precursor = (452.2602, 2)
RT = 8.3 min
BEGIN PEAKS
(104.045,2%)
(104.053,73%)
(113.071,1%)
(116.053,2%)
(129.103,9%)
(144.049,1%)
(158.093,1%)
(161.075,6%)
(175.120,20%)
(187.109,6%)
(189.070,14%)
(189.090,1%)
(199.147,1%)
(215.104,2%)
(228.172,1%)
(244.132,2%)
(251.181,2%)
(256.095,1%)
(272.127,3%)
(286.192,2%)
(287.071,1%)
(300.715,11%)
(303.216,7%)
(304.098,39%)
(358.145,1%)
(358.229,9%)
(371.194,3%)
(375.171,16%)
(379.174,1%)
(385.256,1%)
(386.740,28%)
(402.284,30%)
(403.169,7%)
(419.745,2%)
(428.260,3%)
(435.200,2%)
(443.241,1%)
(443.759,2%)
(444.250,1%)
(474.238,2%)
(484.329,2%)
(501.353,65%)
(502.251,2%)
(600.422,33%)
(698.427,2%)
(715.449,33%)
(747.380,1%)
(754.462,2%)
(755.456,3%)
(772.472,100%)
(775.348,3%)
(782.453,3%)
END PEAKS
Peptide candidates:
1) MGDVVVKR, 99%
PTMs: none | Elemental formula: C38H70N12O11S | Monoisotopic mass: 902.5008 Da | Explained intensity: 91% | Bond coverage: 7 of 7 | Source protein: Membrane protein insertase YidC (yidC, A0A4V0YQM7) | Location: 157-164 | Order taken from the database: none
Fragment ions: 104.053 Imm-M, 158.093 y1-NH3, 161.075 a2, 175.120 y1, 187.109 internal DV-CO, 189.070 b2, 199.147 internal VV, 215.104 internal DV, 228.172 internal VK, 251.181 y4 2+, 272.127 internal GDV, 286.192 y2-NH3, 300.715 y5 2+, 303.216 y2, 304.098 b3, 358.229 y6 2+, 371.194 internal GDVV, 375.171 a4, 385.256 y3-NH3, 386.740 y7 2+, 402.284 y3, 403.169 b4, 484.329 y4-NH3, 501.353 y4, 600.422 y5, 698.427 y6-NH3, 715.449 y6, 754.462 y7-H2O, 772.472 y7

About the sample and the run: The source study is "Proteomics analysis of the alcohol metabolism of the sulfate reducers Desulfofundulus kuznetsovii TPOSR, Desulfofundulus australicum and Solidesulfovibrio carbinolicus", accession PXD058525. The sample: material: cells; genotype: wild type; treatment: electron donor: ethanol; dose: 20 mM; medium: sulfate basal medium with cobalt and vitamin B12; time: mid-exponential phase. The protein sample was treated with trypsin for digestion. MS/MS on Orbitrap Exploris 480, fragmentation by HCD.